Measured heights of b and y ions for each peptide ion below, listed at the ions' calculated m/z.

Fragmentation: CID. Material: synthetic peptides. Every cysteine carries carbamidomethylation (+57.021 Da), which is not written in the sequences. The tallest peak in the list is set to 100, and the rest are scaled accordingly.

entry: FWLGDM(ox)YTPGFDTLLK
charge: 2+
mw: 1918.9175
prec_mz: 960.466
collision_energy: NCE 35
productMz: [890.498, 793.892, 1473.693, 991.546, 1030.434, 1154.609, 1301.645, 929.386, 1586.777, 334.155, 589.356, 1416.672, 619.287, 766.323, 447.239, 474.329, 1331.577, 736.424, 737.350, 1446.604, 1660.735, 1773.819, 504.261]
i: [100, 51, 28, 26, 23, 15, 11, 9, 9, 8, 6, 5, 4, 4, 3, 3, 3, 2, 2, 2, 2, 2, 1]
assignment: ["y8", "y14^2+", "y13", "y9", "b8", "y10", "y11", "b7", "y14", "b2", "y5", "y12", "b5", "b6", "b3", "y4", "b11", "y6", "y13^2+", "b12", "b14", "b15", "b4"]

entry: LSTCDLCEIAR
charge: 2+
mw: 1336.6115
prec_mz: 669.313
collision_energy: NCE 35
productMz: [569.255, 648.313, 876.424, 761.397, 359.240, 488.283, 1036.455, 246.156, 612.771, 518.731, 1137.503, 577.229, 1163.507, 690.313, 1092.470, 979.386, 850.343, 462.202, 201.123, 1224.535]
i: [100, 43, 39, 29, 27, 26, 21, 18, 18, 14, 14, 11, 9, 8, 8, 7, 5, 4, 2, 2]
assignment: ["y9^2+", "y5", "y7", "y6", "y3", "y4", "y8", "y2", "y10^2+", "y8^2+", "y9", "b5", "b10", "b6", "b9", "b8", "b7", "b4", "b2", "y10"]

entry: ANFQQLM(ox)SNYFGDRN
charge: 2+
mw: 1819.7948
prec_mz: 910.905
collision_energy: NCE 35
productMz: [972.417, 608.279, 1119.452, 818.365, 1360.599, 461.214, 1232.536, 844.878, 771.342, 1213.531, 885.385, 849.392, 744.830, 702.357, 589.273, 1050.467, 404.189, 1532.647, 289.162, 936.424, 1488.654, 333.156, 875.386, 443.196, 1417.620, 680.801]
i: [100, 99, 89, 81, 78, 75, 73, 63, 53, 44, 34, 33, 28, 21, 15, 14, 10, 9, 8, 8, 8, 7, 7, 6, 5, 4]
assignment: ["y8", "y5", "y9", "y13^2+", "y11", "b4", "y10", "b14^2+", "y6", "b10", "y7", "b7", "y12^2+", "b6", "b5", "b9", "y3", "b13", "y2", "b8", "y12", "b3", "y14^2+", "y7^2+", "b12", "y11^2+"]

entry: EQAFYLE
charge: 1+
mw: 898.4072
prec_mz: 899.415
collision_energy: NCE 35
productMz: [752.361, 639.277, 642.313, 571.276, 424.208, 476.214, 329.146, 770.372]
i: [100, 45, 13, 11, 8, 8, 3, 1]
assignment: ["b6", "b5", "y5", "y4", "y3", "b4", "b3", "y6"]